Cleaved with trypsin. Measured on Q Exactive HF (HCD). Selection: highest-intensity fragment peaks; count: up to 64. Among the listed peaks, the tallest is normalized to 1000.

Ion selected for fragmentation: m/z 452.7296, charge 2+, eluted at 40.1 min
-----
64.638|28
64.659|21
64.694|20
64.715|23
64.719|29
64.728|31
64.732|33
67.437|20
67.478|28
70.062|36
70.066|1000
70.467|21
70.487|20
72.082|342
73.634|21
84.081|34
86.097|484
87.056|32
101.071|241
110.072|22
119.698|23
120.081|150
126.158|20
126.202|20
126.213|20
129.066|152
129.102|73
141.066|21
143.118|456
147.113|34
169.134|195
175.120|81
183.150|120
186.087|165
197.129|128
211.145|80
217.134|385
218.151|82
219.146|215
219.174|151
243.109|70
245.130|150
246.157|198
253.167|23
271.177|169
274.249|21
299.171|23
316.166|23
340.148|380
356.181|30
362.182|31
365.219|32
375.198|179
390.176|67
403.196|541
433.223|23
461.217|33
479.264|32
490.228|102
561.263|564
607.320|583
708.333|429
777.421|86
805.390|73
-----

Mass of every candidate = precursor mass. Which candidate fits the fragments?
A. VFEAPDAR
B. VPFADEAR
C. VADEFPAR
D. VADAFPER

B, which is VPFADEAR.

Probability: 0.99
Fragment assignments: 70.07 (imm(P)) | 72.08 (imm(V)) | 120.08 (imm(F)) | 169.13 (a2) | 175.12 (y1) | 197.13 (b2) | 217.13 (internal-PF-CO) | 245.13 (internal-PF) | 246.16 (y2) | 316.17 (internal-PFA) | 375.20 (y3) | 403.20 (y7²⁺) | 490.23 (y4) | 561.26 (y5) | 708.33 (y6) | 805.39 (y7)
Looks chimeric with: GAGIGANFAK/2 at m/z 453.25, with 129.07 (b2) | 147.11 (y1) | 186.09 (b3) | 218.15 (y2) | 299.17 (b4) | 365.22 (y3) | 479.26 (y4) | 607.32 (y6)